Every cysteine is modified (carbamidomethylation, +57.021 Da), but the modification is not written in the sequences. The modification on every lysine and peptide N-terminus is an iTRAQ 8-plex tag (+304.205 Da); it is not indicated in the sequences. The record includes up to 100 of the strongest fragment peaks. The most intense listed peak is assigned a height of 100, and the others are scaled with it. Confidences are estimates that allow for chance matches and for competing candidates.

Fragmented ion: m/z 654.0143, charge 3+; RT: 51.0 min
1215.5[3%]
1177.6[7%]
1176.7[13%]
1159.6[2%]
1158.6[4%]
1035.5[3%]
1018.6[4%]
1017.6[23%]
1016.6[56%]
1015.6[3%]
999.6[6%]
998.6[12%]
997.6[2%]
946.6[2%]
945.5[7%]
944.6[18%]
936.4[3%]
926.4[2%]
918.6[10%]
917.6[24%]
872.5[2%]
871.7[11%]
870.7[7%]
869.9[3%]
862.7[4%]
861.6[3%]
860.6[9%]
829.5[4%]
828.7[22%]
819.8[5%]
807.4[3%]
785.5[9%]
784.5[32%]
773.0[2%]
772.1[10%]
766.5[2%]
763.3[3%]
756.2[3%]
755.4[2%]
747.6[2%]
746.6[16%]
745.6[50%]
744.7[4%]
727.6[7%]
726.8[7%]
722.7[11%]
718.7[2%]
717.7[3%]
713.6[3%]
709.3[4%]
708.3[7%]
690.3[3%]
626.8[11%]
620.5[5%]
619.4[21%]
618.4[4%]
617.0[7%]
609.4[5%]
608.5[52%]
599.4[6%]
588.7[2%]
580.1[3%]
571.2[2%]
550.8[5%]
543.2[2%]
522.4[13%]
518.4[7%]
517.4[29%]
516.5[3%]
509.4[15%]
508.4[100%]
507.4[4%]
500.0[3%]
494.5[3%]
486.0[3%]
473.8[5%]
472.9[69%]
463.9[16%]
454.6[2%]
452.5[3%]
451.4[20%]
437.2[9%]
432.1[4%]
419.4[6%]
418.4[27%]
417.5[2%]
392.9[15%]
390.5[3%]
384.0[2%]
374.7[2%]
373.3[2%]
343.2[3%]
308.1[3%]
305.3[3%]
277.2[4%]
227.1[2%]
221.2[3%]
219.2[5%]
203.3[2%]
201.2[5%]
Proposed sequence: IVEVN[Deamidated]GVCM[Oxidation]EGK
Reliability: confident, 99%
Calculated mass: 1959.0267 Da
Intensity explained: 71%
Bonds covered: 9 of 11
Precursor neutral mass: 1959.021 Da
Peak assignments: 390.5 is a1; 392.9 is y4++; 418.4 is b1; 419.4 is b1 M+1; 451.4 is y1; 452.5 is y1 M+1; 472.9 is y5++; 508.4 is y2; 509.4 is y2 M+1; 517.4 is b2; 518.4 is b2 M+1; 522.4 is y6++; 608.5 is y8++; 619.4 is y3-H2O; 722.7 is y10++; 727.6 is b4-H2O; 745.6 is b4; 746.6 is b4 M+1; 766.5 is y4-H2O; 772.1 is y11++; 784.5 is y4; 785.5 is y4 M+1; 860.6 is b5; 861.6 is b5 M+1; 917.6 is b6; 918.6 is b6 M+1; 944.6 is y5; 945.5 is y5 M+1; 998.6 is b7-H2O; 1016.6 is b7; 1017.6 is b7 M+1; 1176.7 is b8; 1177.6 is b8 M+1

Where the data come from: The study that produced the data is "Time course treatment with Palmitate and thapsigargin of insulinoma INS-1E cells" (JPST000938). The sample is from Rattus rattus. The sample: material: INS-1E insulinoma cells; strain: INS-1E. The digesting enzyme was trypsin. Fragmentation: CID; instrument: LTQ Orbitrap Velos. Fragment masses are of low resolution, good to about 0.5 m/z.